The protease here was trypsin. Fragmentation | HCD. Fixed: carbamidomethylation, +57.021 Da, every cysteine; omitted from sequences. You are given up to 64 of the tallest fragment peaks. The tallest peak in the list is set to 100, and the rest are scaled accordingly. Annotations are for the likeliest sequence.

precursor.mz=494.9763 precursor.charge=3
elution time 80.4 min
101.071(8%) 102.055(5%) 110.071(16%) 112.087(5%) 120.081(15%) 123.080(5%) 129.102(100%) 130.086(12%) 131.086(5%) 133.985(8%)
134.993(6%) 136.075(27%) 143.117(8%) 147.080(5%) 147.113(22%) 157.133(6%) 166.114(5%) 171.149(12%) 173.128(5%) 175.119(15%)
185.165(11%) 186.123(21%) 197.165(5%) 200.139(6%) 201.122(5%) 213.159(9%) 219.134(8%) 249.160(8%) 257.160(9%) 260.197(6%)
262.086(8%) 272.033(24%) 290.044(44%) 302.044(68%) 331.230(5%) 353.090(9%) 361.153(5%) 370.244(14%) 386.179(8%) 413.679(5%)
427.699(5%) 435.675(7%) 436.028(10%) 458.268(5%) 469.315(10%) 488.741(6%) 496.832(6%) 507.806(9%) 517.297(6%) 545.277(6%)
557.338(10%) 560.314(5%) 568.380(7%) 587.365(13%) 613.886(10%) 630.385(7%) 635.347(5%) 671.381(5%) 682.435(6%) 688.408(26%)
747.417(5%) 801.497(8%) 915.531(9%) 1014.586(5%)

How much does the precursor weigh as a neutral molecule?
1481.907 Da, from (m/z − 1.00728) × 3.

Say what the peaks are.
ion	m/z
y1	147.113
y5	587.365
y6	688.408
y7	801.497
y8	915.531
y8^2	458.268
y9	1014.586
y9^2	507.806
y10^2	557.338
y11^2	613.886
b3	257.160
b4	370.244
b5	469.315
b6	568.380
b7	682.435
y1-H2O	129.102
y1-NH3	130.086
y6-NH3	671.381
b3-H2O^2	120.081
a2	101.071
Imm-R-NH3	112.087

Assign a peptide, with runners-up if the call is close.
AGKIVVNLTGRLNK
Certainty: 0.99
Other possibilities: none in contention

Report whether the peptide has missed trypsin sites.
The sequence shows 2: after K3 and R11.

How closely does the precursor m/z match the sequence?
Theoretical m/z 494.9753; mass error +1.9 ppm.

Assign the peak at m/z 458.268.
mz=458.268; ion=y8^2; description=the last 8 residues (NLTGRLNK), charge 2+

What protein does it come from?
Small ribosomal subunit protein uS8 (RPS15A, P62244), residues 58 to 71.